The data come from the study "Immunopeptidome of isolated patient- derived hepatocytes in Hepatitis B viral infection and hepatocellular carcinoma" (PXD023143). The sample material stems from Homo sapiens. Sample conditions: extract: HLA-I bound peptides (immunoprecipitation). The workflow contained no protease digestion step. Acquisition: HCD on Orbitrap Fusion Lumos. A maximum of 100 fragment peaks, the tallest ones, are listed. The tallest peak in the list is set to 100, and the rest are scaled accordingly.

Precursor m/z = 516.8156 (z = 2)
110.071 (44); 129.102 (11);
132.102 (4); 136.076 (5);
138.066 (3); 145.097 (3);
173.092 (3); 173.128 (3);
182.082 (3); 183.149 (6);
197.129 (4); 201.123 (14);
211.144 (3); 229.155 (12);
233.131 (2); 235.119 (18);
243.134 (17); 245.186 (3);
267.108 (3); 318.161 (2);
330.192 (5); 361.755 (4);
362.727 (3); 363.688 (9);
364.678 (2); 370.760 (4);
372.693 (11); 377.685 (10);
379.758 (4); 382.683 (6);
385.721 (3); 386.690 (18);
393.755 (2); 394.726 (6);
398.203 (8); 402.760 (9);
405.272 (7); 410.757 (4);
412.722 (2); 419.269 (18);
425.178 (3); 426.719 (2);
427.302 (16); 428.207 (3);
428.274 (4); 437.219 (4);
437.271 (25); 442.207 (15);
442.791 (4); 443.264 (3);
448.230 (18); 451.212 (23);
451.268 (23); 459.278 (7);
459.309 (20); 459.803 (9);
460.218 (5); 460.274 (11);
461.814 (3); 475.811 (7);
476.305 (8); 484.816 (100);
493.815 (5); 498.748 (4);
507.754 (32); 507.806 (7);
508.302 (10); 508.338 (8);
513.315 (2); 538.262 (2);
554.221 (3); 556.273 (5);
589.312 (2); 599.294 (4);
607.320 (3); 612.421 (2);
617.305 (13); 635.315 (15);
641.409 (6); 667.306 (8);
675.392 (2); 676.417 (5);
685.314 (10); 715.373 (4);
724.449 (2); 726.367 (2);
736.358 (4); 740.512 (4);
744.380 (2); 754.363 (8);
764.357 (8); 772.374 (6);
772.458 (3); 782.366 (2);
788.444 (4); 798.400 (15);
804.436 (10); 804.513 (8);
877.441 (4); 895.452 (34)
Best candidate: DLKRKM(+15.99)IL
How sure: 0.90
Elemental formula: C45H85N13O12S; Theoretical neutral mass: 1031.6161 Da; Error: +0.5 ppm; Bond coverage: 6 of 7; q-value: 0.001; Protein: DNA replication licensing factor MCM2 (MCM2, P49736); Location: 894-901; Order not shown by the fragments: D1-L2
Assignments:
132.102	y1
245.186	y2
676.417	y5
804.513	y6
402.760	y6^2
513.315	b4
641.409	b5
788.444	b6
394.726	b6^2
451.268	b7^2
612.421	y5-64
740.512	y6-64
370.760	y6-64^2
724.449	b6-64
385.721	b6-18^2
201.123	a2
484.816	parent-64^2
507.806	parent-18^2
508.302	parent-17^2
Probable second peptide in the scan: HPLEGTHEL [z=2] - b2 235.119, y3 398.203, y5 556.273, b6 635.315, y6 685.314, b7 772.374, y7 798.400, y8 895.452